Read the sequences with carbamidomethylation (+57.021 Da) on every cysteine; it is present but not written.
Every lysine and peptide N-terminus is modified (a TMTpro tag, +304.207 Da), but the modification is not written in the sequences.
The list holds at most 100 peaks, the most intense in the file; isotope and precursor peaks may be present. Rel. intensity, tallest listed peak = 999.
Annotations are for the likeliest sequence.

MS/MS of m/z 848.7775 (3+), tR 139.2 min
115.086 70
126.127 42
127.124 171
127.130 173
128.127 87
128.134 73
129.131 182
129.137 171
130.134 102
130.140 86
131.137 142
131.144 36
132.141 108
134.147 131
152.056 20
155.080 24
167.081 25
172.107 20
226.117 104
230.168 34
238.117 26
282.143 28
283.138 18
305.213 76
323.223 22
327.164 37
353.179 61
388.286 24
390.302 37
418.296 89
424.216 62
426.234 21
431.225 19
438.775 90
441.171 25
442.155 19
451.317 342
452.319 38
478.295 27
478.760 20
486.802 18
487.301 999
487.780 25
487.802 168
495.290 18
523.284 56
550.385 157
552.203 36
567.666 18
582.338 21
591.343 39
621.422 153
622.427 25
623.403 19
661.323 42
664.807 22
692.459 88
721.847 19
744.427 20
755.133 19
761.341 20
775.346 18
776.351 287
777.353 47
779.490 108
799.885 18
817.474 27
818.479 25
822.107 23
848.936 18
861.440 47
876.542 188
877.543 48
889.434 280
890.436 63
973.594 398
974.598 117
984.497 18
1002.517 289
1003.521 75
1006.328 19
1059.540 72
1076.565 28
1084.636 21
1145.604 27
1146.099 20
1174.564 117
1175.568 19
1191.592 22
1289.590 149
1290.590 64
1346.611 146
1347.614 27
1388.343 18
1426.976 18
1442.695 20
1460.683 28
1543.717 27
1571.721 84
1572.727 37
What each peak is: y1 +K = 451.317 | y2 +V = 550.385 | y3 +A = 621.422 | y4 +A = 692.459 | y5 +S = 779.490 | y6 +P = 876.542 | y6^2+ = 438.775 | y7 +P = 973.594 | y7^2+ = 487.301 | b1 +I = 418.296 | b2 +Y(ph) = 661.323 | b3 +D = 776.351 | b4 +I = 889.434 | b5 +L = 1002.517 | b6 +G = 1059.540 | b7 +D = 1174.564 | b8 +D = 1289.590 | b9 +G = 1346.611 | b11 +PQ = 1571.721 | y7-18^2+ = 478.295 | y8-17 = 1084.636 | y9-17^2+ = 591.343 | a1 = 390.302 | a4 = 861.440 | internal GP = 155.080 | internal PQ = 226.117 | internal PPS = 282.143 | internal GPQ = 283.138 | internal PSAA = 327.164 | internal PPSA = 353.179 | internal PPSAA = 424.216 | internal PSAAV = 426.234 | internal PPSAAV = 523.284 | tag ion = 305.213 | tag reporter = 126.127 | tag reporter = 127.124 | tag reporter = 127.130 | tag reporter = 128.127 | tag reporter = 128.134 | tag reporter = 129.131 | tag reporter = 129.137 | tag reporter = 130.134 | tag reporter = 130.140 | tag reporter = 131.137 | tag reporter = 131.144 | tag reporter = 132.141 | tag reporter = 134.147 | y1 13C = 452.319 | y7^2+ 13C = 487.802 | y3 13C = 622.427 | b3 13C = 777.353 | y6 13C = 877.543 | b4 13C = 890.436 | y7 13C = 974.598 | b5 13C = 1003.521 | b7 13C = 1175.568 | b8 13C = 1290.590 | b9 13C = 1347.614 | b11 13C = 1572.727
Possible peptides:
* IY(ph)DILGDDGPQPPSAAVK (very strong, 99%)
Chemical formula: C99[13C]14H181N22[15N]4O37P | Monoisotopic mass: 2543.3170 Da | Precursor error: -2.5 ppm | Backbone bonds with an ion: 16 of 17 | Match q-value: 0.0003 | Order not shown by the fragments: P10-Q11

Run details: Experimental condition: fraction: 1. Enzymatic digestion was performed using trypsin. The technique used to fragment the peptides was HCD.